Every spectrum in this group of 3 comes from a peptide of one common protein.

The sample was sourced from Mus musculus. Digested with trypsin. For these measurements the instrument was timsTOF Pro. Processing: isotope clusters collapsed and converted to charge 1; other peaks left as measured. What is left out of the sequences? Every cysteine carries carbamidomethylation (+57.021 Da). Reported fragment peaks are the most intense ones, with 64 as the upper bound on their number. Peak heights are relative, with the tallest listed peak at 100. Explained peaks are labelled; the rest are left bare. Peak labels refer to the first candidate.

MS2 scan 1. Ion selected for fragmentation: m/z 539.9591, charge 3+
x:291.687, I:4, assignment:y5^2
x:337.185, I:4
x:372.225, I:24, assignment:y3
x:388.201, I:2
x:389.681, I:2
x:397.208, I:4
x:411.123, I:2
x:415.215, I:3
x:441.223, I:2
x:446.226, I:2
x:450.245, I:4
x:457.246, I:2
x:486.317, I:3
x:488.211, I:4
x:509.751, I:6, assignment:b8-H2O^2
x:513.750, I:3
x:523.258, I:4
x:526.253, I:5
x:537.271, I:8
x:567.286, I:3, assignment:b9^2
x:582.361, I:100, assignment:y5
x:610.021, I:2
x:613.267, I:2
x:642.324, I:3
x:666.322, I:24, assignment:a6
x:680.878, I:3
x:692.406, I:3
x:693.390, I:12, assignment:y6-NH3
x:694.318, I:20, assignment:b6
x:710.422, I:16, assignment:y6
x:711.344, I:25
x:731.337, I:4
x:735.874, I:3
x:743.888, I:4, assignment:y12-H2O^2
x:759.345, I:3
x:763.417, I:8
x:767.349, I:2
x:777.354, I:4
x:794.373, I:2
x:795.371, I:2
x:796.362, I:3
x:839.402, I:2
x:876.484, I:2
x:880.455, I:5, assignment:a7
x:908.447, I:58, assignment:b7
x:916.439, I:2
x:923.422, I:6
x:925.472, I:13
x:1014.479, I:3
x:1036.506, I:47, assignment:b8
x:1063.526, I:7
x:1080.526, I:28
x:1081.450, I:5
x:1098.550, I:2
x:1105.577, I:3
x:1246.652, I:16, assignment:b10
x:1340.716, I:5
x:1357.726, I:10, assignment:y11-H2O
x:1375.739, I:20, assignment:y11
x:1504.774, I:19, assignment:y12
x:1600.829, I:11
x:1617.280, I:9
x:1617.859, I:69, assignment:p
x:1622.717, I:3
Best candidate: IEEHNAK[hydroxyisobutyryl]QPLPQK (0.90)

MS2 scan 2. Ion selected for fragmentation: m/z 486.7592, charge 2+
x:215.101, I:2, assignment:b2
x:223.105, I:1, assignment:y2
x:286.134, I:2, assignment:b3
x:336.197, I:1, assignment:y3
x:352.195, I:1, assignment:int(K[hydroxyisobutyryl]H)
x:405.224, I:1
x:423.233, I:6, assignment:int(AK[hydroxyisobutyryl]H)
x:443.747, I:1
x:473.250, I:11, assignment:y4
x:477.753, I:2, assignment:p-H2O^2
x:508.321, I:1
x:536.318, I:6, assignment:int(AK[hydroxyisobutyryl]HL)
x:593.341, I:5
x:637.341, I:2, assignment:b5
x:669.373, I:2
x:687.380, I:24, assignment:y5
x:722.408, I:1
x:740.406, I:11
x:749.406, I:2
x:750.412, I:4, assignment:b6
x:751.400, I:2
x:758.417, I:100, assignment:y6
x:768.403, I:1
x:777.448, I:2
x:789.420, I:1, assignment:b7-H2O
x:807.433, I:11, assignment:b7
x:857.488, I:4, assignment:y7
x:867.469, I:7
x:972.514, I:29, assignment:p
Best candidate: DVAK[hydroxyisobutyryl]HLGF (0.90)

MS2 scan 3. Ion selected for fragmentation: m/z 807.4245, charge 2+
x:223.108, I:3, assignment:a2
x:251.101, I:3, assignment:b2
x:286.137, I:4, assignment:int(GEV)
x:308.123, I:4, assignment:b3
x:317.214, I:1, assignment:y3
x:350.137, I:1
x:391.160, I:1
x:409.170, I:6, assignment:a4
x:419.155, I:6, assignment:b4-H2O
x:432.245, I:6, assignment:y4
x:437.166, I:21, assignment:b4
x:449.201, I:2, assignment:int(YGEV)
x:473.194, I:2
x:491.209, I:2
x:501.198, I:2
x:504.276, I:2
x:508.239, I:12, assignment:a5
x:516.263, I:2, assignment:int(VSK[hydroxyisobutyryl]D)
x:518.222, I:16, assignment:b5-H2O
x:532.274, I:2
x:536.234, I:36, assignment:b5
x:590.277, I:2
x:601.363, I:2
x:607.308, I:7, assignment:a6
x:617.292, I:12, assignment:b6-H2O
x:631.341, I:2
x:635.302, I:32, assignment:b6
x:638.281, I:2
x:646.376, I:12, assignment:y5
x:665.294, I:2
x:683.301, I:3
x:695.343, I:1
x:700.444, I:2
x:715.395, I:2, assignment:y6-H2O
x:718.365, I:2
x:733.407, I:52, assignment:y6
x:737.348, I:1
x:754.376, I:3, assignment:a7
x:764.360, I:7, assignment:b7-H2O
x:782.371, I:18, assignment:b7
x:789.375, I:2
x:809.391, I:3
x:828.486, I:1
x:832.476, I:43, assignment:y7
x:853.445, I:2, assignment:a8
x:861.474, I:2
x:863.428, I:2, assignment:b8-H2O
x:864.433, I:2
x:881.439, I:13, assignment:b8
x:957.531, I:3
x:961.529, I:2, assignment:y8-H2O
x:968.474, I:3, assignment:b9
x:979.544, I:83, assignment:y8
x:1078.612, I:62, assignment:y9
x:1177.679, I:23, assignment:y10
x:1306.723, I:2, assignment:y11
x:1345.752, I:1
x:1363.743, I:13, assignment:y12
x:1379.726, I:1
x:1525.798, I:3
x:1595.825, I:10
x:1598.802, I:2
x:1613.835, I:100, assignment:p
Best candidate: SYGEVVFVSK[hydroxyisobutyryl]DVAK (0.90)

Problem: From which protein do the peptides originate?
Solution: Ketohexokinase (Khk, P97328).

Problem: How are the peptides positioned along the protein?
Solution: IEEHNAKQPLPQK (153-165), SYGEVVFVSKDVAK (184-197), DVAKHLGF (194-201).

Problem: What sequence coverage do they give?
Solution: 10% of the protein: 31 of 298 residues.